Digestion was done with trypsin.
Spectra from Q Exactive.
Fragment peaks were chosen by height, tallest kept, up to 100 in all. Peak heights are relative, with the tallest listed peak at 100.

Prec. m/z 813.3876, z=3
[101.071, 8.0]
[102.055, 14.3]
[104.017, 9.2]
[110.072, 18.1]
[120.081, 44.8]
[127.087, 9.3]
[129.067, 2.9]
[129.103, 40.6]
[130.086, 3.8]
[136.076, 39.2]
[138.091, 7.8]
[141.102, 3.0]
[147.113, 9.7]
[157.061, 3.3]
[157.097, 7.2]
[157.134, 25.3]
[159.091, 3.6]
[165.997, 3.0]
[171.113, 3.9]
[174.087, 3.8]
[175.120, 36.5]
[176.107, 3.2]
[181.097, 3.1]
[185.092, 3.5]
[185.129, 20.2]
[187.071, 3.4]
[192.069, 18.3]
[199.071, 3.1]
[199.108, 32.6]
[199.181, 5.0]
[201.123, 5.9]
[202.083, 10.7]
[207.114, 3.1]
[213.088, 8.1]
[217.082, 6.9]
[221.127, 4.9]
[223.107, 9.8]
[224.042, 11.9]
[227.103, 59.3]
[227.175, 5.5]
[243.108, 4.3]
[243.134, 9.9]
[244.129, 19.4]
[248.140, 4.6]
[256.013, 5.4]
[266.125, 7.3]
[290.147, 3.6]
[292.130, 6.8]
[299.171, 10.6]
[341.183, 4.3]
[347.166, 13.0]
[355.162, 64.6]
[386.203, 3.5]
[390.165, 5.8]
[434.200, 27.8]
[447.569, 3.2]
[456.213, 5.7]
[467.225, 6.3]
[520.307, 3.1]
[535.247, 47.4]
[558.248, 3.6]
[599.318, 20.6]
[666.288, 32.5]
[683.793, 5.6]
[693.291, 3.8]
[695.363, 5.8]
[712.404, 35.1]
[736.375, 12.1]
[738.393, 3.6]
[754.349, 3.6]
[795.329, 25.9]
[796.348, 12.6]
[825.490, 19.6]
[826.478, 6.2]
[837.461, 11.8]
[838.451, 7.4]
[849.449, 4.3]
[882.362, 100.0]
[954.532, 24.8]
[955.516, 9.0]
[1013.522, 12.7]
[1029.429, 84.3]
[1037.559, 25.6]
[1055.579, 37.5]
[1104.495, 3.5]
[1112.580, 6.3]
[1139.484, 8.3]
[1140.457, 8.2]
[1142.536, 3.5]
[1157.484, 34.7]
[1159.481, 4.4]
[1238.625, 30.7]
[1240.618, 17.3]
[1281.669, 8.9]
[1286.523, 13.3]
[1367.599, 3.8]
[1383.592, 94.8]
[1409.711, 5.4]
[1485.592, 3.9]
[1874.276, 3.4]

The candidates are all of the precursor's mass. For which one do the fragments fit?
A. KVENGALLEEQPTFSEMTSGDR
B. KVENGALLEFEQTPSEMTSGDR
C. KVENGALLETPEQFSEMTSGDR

KVENGALLETPEQFSEMTSGDR, listed as C.

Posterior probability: 99%
Marked peaks: 175.120 (y(1)), 290.147 (y(2)), 347.166 (y(3)), 174.087 (y(3)^2), 434.200 (y(4)), 535.247 (y(5)), 666.288 (y(6)), 795.329 (y(7)), 882.362 (y(8)), 1029.429 (y(9)), 1157.484 (y(10)), 1286.523 (y(11)), 1383.592 (y(12)), 599.318 (b(6)), 712.404 (b(7)), 825.490 (b(8)), 954.532 (b(9)), 1055.579 (b(10)), 1281.669 (b(12)), 1409.711 (b(13)), 1139.484 (y(10)-H2O), 1140.457 (y(10)-NH3), 683.793 (y(12)-NH3^2), 695.363 (b(7)-NH3), 1037.559 (b(10)-H2O), 129.067 (int GA), 157.134 (int AL-CO), 171.113 (int TP-CO), 181.097 (int TP-H2O), 185.129 (int AL), 199.071 (int SE-H2O), 199.108 (int TP), 199.181 (int LL-CO), 217.082 (int SE), 227.103 (int PE), 227.175 (int LL), 243.108 (int NGA), 243.134 (int LE), 355.162 (int PEQ), 456.213 (int TPEQ), 101.071 (immonium Q), 102.055 (immonium E), 120.081 (immonium F)